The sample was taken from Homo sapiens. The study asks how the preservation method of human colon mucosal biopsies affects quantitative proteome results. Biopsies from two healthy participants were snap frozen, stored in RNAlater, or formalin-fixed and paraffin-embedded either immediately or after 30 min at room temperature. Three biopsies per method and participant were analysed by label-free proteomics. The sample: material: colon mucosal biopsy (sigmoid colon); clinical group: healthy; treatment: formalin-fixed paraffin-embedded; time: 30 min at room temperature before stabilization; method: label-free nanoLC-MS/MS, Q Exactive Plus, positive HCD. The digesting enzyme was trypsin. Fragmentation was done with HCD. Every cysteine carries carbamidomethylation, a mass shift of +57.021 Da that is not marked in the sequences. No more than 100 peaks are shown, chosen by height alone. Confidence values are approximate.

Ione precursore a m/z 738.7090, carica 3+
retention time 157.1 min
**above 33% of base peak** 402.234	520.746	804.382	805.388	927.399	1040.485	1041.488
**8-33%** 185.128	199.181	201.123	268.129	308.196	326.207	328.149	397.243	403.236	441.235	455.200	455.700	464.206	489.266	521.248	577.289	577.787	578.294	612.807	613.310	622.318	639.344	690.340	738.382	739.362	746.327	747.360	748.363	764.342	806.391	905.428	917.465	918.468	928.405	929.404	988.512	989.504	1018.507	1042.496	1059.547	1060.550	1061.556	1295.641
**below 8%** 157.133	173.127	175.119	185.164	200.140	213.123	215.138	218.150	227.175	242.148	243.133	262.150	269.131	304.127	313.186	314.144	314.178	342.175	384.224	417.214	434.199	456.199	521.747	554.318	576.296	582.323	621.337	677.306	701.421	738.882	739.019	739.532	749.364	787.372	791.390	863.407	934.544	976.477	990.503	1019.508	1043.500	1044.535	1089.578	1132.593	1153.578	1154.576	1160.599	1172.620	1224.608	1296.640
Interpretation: [+42.0106]-M[+15.9949]RYVASYLLAALGGNSSPSAK (98%)
Modifications: acetylation on the N-terminus and oxidation on M1
Molecular formula: C97H156N26O31S
Theoretical neutral mass: 2213.1151 Da
Precursor error: -4.5 ppm
Intensity explained: 33%
Protein: Large ribosomal subunit protein P2 (RPLP2, P05387)
Residues the ladder does not order: M1-L8, P18-S19, A20-K21
Labelled peaks: y2 218.150 | y4 402.234 | y5 489.266 | y6 576.296 | y7 690.340 | y8 747.360 | y9 804.382 | y10 917.465 | y11 988.512 | y12 1059.547 | y13 1172.620 | y2-H2O 200.140 | y2-NH3 201.123 | y4-H2O 384.224 | internal ALG 242.148 | internal AALG 313.186 | internal LGGN 342.175 | y4 13C 403.236 | y8 13C 748.363 | y8 13C2 749.364 | y9 13C 805.388 | y9 13C2 806.391 | y10 13C 918.468 | y12 13C 1060.550 | y12 13C2 1061.556